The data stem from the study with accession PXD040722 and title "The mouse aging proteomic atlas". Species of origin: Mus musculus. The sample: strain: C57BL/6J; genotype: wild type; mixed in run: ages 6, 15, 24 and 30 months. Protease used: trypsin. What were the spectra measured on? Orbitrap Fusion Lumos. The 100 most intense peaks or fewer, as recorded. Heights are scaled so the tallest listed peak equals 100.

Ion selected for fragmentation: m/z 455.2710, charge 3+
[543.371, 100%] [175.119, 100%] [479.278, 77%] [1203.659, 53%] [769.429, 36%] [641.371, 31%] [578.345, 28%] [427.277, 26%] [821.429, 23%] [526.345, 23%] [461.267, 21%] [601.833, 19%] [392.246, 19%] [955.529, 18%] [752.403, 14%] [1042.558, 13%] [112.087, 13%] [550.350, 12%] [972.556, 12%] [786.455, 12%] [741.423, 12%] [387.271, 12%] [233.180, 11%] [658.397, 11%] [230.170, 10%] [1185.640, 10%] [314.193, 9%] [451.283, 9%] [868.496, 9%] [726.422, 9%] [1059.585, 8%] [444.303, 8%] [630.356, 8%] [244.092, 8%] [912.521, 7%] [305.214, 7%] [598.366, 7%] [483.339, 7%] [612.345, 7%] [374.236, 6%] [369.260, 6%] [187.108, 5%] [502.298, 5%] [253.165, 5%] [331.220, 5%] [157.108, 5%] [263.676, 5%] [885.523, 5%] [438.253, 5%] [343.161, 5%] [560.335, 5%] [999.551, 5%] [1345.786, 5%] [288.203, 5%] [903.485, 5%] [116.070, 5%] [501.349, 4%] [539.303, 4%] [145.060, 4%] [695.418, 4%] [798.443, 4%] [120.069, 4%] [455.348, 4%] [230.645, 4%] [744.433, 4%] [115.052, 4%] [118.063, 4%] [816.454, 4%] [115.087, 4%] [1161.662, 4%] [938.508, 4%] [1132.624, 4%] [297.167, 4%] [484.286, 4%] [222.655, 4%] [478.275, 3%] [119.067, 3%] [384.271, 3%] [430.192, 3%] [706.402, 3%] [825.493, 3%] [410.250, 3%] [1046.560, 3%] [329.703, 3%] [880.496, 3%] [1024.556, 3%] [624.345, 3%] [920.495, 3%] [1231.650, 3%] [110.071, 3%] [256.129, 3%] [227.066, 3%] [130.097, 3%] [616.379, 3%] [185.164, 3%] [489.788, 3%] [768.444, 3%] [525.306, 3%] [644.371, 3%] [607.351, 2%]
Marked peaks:
ion	m/z
y1	175.119
y2	331.220
y3	444.303
y3^2	222.655
y4	543.371
y5	658.397
y5^2	329.703
y6	786.455
y7	885.523
y8	972.556
b1	392.246
b2	479.278
b3	578.345
b4	706.402
b5	821.429
b6	920.495
y1-H2O	157.108
y2-NH3	314.193
y3-NH3	427.277
y4-NH3	526.345
y4-NH3^2	263.676
y5-NH3	641.371
y6-H2O	768.444
y6-NH3	769.429
y7-NH3	868.496
y8-NH3	955.529
b2-H2O	461.267
b3-H2O	560.335
a2	451.283
a3	550.350
int. SV	187.108
int. QD	244.092
int. VQD	343.161
int. VLR	369.260
int. SVQD	430.192
int. DVLR	484.286
Imm-R-NH3	112.087
cleaved tag	305.214
Peptide call: (tmtpro)-SSVQDVLRR (confident, 99%)
Modifications: a TMTpro tag on the N-terminus
Calculated monoisotopic mass: 1362.7904 Da
Error: +0.6 ppm
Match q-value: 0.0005
Protein: Aminomethyltransferase, mitochondrial (Amt, Q8CFA2)
Organism: Mus musculus
Cleavage: one end was not made by the enzyme
Residues whose order the peaks leave open: none